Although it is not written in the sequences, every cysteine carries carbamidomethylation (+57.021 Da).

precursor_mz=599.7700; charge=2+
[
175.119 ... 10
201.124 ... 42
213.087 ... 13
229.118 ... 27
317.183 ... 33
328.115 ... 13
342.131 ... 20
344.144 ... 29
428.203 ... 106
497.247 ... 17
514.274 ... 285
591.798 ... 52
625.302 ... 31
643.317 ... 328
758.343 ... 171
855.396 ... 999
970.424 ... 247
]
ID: VEDPDEPQNR - confident, 99%
Molecular formula: C48H75N15O21
Bond coverage: 6 of 9
From protein: Cadherin-5 (CDH5, P33151)
Position in protein: 282-291
Neutral mass: 1197.525 Da
Peptide ends: one end was not made by the enzyme
Identified fragments: 175.119 is y1; 514.274 is y4; 643.317 is y5; 758.343 is y6; 855.396 is y7; 428.203 is y7(2+); 970.424 is y8; 229.118 is b2; 344.144 is b3; 497.247 is y4-17; 625.302 is y5-18; 201.124 is a2; 213.087 is int DP; 328.115 is int DPD; 342.131 is int EDP

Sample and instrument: The sample originates from Homo sapiens. The study asks whether the tumor extracellular matrix directly educates tumor-associated macrophage phenotypes in ovarian cancer omental metastasis. Patient metastatic tissues were decellularized, and their ECM composition was profiled by ECM-focused proteomics; these profiles were grouped into ECM composition groups and related to disease score and immune cell counts. Monocytes were then cultured on the decellularized tissues. Protease: trypsin. Instrument of acquisition: Q Exactive.